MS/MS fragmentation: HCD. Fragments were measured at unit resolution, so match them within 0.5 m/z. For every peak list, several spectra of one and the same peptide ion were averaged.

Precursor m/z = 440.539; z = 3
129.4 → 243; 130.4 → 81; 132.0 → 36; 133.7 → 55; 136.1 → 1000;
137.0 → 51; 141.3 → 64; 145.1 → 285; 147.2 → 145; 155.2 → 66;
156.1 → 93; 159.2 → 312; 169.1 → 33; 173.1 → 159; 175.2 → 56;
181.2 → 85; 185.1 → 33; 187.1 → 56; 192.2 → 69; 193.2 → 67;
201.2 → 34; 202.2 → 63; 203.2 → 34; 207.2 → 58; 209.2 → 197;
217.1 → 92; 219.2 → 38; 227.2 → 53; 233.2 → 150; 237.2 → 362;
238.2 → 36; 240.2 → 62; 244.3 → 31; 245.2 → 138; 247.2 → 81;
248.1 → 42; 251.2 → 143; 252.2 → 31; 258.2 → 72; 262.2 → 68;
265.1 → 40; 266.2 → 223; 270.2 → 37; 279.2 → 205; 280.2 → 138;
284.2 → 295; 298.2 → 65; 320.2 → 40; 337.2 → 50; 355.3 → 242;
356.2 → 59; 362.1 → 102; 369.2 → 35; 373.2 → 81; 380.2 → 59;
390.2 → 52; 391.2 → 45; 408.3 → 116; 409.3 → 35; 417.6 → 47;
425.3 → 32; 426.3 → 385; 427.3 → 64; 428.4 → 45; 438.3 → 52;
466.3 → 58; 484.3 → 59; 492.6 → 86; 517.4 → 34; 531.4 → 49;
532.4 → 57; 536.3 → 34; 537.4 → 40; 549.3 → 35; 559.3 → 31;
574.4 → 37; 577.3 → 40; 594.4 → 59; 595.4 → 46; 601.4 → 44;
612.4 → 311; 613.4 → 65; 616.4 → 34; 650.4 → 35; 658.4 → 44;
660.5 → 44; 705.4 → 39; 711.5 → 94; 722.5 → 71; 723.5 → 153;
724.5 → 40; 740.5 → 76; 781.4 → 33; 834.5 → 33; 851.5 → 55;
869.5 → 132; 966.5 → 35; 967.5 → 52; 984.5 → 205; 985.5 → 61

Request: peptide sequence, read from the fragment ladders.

The neutral mass calculated from the precursor m/z 440.539 and charge 3+ is 1318.595 Da.

y series, C-terminal end first, starting from the mass of water plus a proton (19.018):
y1 147.2: +128.2 = K/Q
y2 284.2: +137.0 = H
y3 355.3: +71.1 = A
y4 426.3: +71.0 = A
y5 612.4: +186.1 = W
y6 740.5: +128.1 = K/Q
y7 869.5: +129.0 = E
y8 984.5: +115.0 = D
From the last y ion to the whole peptide (MH+): 335.1 = a gap that this step does not resolve

These singly charged ions give only part of the sequence: [335.1]DE(K/Q)WAAH(K/Q).

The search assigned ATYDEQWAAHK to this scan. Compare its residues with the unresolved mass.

335.1 Da is ATY, whose residues add up to 335.148.
The peptide's calculated mass is 1318.594 Da.

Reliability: very high, 99%
Identified fragments: 136.1 imm. Y; 145.1 a2+; 147.2 y1+; 155.2 b2-H2O+; 159.2 imm. W; 173.1 b2+; 266.2 y2-H2O+; 284.2 y2+; 337.2 y3-H2O+; 355.3 y3+; 356.2 y3+ M+1; 408.3 y4-H2O+; 426.3 y4+; 427.3 y4+ M+1; 574.4 y9++; 612.4 y5+; 613.4 y5+ M+1; 723.5 y6-NH3+; 724.5 y6-NH3+ M+1; 740.5 y6+; 869.5 y7+; 984.5 y8+; 985.5 y8+ M+1